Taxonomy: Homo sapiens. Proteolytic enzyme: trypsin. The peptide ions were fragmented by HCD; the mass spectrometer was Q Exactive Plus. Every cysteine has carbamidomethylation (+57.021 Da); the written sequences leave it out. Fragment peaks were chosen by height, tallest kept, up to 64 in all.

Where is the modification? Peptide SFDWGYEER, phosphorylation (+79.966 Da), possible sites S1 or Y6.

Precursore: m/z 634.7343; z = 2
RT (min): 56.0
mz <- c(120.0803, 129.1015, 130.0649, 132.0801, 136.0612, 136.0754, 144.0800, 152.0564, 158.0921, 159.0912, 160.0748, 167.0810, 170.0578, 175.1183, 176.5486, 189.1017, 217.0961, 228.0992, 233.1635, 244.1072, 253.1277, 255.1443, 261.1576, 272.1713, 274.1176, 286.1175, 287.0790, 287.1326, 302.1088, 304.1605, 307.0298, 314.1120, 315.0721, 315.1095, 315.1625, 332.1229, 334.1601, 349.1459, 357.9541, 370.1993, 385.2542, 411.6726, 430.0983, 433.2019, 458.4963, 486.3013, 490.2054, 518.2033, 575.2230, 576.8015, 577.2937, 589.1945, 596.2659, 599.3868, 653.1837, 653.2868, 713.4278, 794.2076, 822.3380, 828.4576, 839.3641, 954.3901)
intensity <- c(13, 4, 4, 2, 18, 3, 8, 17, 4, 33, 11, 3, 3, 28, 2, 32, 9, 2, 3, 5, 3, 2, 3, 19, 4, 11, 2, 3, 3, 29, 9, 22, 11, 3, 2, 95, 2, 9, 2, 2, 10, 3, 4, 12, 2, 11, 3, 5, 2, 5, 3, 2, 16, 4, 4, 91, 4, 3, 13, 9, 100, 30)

The modification must be on S1, not on Y6, to fit y5 at 653.2868, y6 at 839.3641 and y7 at 954.3901. The peptide is S[Phospho]FDWGYEER, with the modification on S1.

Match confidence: 99%
Matched peaks:
- 120.0803: immonium F
- 136.0754: immonium Y
- 158.0921: y1-NH3
- 159.0912: immonium W
- 175.1183: y1
- 217.0961: b2-H3PO4
- 244.1072: int(WG)
- 287.0790: a2
- 287.1326: y2-NH3
- 304.1605: y2
- 315.0721: b2
- 332.1229: b3-H3PO4
- 411.6726: y6-NH3^2
- 430.0983: b3
- 433.2019: y3
- 518.2033: b4-H3PO4
- 575.2230: b5-H3PO4
- 596.2659: y4
- 653.2868: y5
- 822.3380: y6-NH3
- 839.3641: y6
- 954.3901: y7